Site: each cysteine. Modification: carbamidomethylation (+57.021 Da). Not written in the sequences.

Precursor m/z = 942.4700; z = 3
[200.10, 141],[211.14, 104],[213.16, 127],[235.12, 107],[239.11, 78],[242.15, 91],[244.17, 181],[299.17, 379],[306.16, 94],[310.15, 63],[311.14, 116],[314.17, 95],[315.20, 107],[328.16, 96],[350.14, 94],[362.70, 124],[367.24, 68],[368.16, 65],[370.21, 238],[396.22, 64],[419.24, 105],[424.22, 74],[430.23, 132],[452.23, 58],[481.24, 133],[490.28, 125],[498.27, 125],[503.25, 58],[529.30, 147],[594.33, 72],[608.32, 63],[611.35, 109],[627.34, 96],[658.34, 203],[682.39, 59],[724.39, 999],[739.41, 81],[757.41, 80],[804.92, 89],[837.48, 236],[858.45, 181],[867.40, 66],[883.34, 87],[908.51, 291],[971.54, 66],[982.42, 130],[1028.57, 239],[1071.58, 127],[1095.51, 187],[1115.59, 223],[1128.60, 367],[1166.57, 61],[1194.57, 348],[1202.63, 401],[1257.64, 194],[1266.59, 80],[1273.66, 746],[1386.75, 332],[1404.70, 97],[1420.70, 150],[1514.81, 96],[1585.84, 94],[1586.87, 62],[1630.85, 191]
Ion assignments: b2+ at 213.16; y2+ at 306.16; y5++ at 314.17; int. YEG at 350.14; y6++ at 362.70; y3+ at 419.24; int. VTHN at 452.23; y4+ at 490.28; int. PIYE at 503.25; y5+ at 627.34; y6+ at 724.39; y7+ at 837.48; y8+ at 908.51; y9+ at 1071.58; b11+ at 1095.51; y10+ at 1128.60; b12+ at 1194.57; y11+ at 1257.64; b14+ at 1404.70; y12+ at 1420.70; y14+ at 1630.85
Putative peptide: VLDSGDGVTHNVPIYEGYALPHAIMR at M+1 - 90%
Modified residues: none | Molecular formula: C126H194N34O38S | Monoisotopic mass: 2823.4014 Da | Observed mass: 2824.388 Da (M+1 peak) | Order not fixed by the main ion series: V1-L2, D3-N11, P13-I14, M25-R26

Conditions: Taxon: Homo sapiens. Recorded for this sample: material: colon mucosa biopsy (sigmoid); clinical group: healthy control; method: nanoLC C18, Q Exactive Plus, positive DDA, label-free. Fragmentation used: HCD.